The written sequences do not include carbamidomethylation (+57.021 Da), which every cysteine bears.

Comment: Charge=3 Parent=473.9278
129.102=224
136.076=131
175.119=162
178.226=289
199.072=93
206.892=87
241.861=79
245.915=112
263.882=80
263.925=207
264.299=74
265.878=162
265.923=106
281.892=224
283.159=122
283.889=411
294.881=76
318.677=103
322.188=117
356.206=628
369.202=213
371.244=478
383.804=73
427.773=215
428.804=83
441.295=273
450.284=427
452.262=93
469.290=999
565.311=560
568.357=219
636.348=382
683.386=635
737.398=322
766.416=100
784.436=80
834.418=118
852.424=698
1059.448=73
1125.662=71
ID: RAQLVDTADKFR [secure]
Modifications: none
Chemical formula: C61H102N20O19
Theoretical neutral mass: 1418.7630 Da
Error: -1.0 ppm
Bond coverage: 9 of 11
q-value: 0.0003
Residues whose order the peaks leave open: R1-Q3
Peak labels: y1 +R (175.12); y2 +F (322.19); y3 +K (450.28); y4 +D (565.31); y4(2+) (283.16); y5 +A (636.35); y5(2+) (318.68); y6 +T (737.40); y6(2+) (369.20); y7 +D (852.42); b3 +RAQ (356.21); b4 +L (469.29); b5 +V (568.36); b6 +D (683.39); b7 +T (784.44); y7-H2O (834.42); b4-NH3 (452.26); b7-H2O (766.42); a4 (441.30)

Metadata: The protease used was trypsin. Acquisition instrument: Orbitrap Fusion Lumos.